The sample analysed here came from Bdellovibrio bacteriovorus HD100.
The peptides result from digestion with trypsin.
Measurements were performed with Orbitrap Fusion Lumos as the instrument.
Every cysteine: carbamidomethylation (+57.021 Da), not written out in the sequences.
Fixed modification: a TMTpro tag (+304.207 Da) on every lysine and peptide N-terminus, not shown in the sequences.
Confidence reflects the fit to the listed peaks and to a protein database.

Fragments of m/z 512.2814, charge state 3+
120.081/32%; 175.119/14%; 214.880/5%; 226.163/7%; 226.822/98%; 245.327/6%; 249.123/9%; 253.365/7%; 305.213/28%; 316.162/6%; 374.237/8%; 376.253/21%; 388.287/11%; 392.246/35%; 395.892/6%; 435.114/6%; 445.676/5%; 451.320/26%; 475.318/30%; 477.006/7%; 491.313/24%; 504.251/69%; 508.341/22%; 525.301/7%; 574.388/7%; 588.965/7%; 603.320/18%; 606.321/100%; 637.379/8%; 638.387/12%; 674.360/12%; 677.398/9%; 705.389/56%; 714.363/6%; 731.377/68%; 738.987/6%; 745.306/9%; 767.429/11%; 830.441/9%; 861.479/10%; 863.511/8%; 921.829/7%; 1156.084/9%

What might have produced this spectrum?
WDVVGAVGNTGR
Probability correct: 99%
Runners-up: -

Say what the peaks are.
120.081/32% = unassigned; 175.119/14% = y1; 214.880/5% = unassigned; 226.163/7% = unassigned; 226.822/98% = unassigned; 245.327/6% = unassigned; 249.123/9% = unassigned; 253.365/7% = unassigned; 305.213/28% = whole tag; 316.162/6% = y3-NH3; 374.237/8% = unassigned; 376.253/21% = unassigned; 388.287/11% = unassigned; 392.246/35% = unassigned; 395.892/6% = unassigned; 435.114/6% = unassigned; 445.676/5% = unassigned; 451.320/26% = unassigned; 475.318/30% = unassigned; 477.006/7% = unassigned; 491.313/24% = unassigned; 504.251/69% = y5; 508.341/22% = unassigned; 525.301/7% = unassigned; 574.388/7% = unassigned; 588.965/7% = unassigned; 603.320/18% = y6; 606.321/100% = b2; 637.379/8% = unassigned; 638.387/12% = unassigned; 674.360/12% = y7; 677.398/9% = a3; 705.389/56% = b3; 714.363/6% = unassigned; 731.377/68% = y8; 738.987/6% = unassigned; 745.306/9% = unassigned; 767.429/11% = unassigned; 830.441/9% = y9; 861.479/10% = b5; 863.511/8% = unassigned; 921.829/7% = unassigned; 1156.084/9% = unassigned

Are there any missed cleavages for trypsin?
The peptide contains none.

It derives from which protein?
Cell wall-binding protein associated metalloendopeptidase (Bd0398, Q6MQR2), residues 297 to 308.